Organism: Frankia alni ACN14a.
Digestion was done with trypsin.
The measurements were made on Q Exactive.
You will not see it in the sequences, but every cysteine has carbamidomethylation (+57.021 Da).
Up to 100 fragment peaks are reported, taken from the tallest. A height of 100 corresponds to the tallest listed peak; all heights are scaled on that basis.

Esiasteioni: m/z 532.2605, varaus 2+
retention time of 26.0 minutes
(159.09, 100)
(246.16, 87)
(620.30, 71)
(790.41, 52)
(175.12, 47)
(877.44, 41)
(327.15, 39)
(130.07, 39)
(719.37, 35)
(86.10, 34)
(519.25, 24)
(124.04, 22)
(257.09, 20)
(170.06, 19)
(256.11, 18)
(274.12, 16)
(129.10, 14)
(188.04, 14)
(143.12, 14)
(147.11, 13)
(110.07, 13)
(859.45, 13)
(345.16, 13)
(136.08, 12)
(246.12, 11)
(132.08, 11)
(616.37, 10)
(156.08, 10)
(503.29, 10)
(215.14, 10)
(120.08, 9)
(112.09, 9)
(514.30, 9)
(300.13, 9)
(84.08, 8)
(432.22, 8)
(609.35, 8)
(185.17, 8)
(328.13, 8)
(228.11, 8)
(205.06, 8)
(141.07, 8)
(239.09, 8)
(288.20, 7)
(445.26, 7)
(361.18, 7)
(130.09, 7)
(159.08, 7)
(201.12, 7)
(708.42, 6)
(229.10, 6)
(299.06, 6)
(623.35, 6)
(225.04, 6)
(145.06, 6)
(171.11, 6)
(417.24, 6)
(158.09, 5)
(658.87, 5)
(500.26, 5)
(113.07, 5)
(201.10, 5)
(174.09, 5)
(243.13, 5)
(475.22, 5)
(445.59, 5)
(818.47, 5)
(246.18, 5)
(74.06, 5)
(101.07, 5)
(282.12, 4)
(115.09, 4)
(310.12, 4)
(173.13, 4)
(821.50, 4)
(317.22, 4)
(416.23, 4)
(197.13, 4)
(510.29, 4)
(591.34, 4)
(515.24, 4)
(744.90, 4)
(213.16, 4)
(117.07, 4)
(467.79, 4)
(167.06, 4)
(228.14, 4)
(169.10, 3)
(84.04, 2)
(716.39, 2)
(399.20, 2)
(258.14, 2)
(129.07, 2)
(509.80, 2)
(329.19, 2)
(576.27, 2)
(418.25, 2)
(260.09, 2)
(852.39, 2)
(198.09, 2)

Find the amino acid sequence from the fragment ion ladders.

The uncharged mass of the precursor at m/z 532.2605 (2+) is 1062.506 Da.

y ladder, read from the C-terminal end, beginning with water plus a proton (19.018):
y1 175.12: +156.10 = R
y2 246.16: +71.04 = A
y3 361.18: +115.02 = D
y5 519.25: +158.07 = possibly A + S, or G + T
y6 620.30: +101.05 = T
y7 719.37: +99.07 = V
y8 790.41: +71.04 = A
y9 877.44: +87.03 = S
From the last y ion up to MH+: 186.07 = W

With a proton (1.007) as the starting point, the b ladder from the N-terminus reads:
b2 274.12: +273.11 = possibly C(+57.02) + L/I, or S + W
b3 345.16: +71.04 = A

That gives WSAVT[gap 158.07]DAR; these steps do not settle the rest.

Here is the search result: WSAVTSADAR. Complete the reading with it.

158.07 Da is SA, whose residues add up to 158.069.
Calculated mass 1062.509 Da; observed 1062.506 Da.

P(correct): 0.99
Peak labels: 74.06 imm. T; 112.09 imm. R-NH3; 141.07 internal SA-H2O; 143.12 internal AV-CO; 158.09 y1-NH3; 159.08 internal SA; 159.09 imm. W; 171.11 internal AV; 173.13 internal VT-CO; 175.12 y1; 201.12 internal VT; 246.12 a2; 246.16 y2; 256.11 b2-H2O; 258.14 internal SAV; 274.12 b2; 327.15 b3-H2O; 345.16 b3; 361.18 y3; 519.25 y5; 620.30 y6; 719.37 y7; 790.41 y8; 877.44 y9